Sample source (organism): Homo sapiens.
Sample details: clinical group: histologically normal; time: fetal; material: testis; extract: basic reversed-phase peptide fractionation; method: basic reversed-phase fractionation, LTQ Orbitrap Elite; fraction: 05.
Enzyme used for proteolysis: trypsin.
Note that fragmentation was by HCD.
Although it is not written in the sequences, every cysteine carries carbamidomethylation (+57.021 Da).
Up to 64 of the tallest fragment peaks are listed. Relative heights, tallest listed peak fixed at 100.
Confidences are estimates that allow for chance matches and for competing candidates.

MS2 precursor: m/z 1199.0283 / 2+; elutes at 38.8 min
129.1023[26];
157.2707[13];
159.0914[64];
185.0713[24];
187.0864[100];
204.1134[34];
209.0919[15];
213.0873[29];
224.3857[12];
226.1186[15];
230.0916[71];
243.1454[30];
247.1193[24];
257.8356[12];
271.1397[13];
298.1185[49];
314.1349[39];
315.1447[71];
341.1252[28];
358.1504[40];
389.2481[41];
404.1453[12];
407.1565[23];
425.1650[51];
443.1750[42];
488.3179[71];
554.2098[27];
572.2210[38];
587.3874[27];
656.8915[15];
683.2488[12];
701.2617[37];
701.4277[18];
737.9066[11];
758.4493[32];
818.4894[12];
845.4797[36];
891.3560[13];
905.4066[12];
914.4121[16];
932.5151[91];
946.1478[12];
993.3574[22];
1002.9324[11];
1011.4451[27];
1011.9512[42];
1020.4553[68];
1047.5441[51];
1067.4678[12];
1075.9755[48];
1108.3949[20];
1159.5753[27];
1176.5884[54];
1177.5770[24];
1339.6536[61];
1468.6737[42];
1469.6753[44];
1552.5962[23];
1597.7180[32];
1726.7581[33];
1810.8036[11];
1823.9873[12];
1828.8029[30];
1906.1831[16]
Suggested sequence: [Carbamyl]-WQPDTEEEYEDSSGNVVNKK
Estimated confidence: very strong
Elemental formula: C101H149N27O41
Theoretical neutral mass: 2396.0404 Da
Matched intensity: 66%
Cleavages seen: 16 of 19
Protein match: Splicing factor 3A subunit 3 (SF3A3, Q12874)
Location: 471-490
Species: Homo sapiens
Residues the ladder does not order: P3-D4, N18-K20
Labelled peaks:
| m/z | ion |
|---|---|
| 129.1023 | y1-H2O |
| 159.0914 | imm W |
| 213.0873 | internal PD |
| 226.1186 | internal QP |
| 230.0916 | b1 |
| 243.1454 | internal NK |
| 271.1397 | internal GNV |
| 314.1349 | internal PDT |
| 341.1252 | b2-NH3 |
| 358.1504 | b2 |
| 389.2481 | y3 |
| 443.1750 | internal PDTE |
| 488.3179 | y4 |
| 572.2210 | internal PDTEE |
| 587.3874 | y5 |
| 701.2617 | internal PDTEEE |
| 701.4277 | y6 |
| 758.4493 | y7 |
| 845.4797 | y8 |
| 905.4066 | y16-H2O 2+ |
| 914.4121 | y16 2+ |
| 932.5151 | y9 |
| 1011.4451 | y18-H2O 2+ |
| 1011.9512 | y18-NH3 2+ |
| 1020.4553 | y18 2+ |
| 1047.5441 | y10 |
| 1075.9755 | y19-NH3 2+ |
| 1159.5753 | y11-NH3 |
| 1176.5884 | y11 |
| 1339.6536 | y12 |
| 1468.6737 | y13 |
| 1469.6753 | y13 isotope |
| 1597.7180 | y14 |
| 1726.7581 | y15 |
| 1810.8036 | y16-NH3 |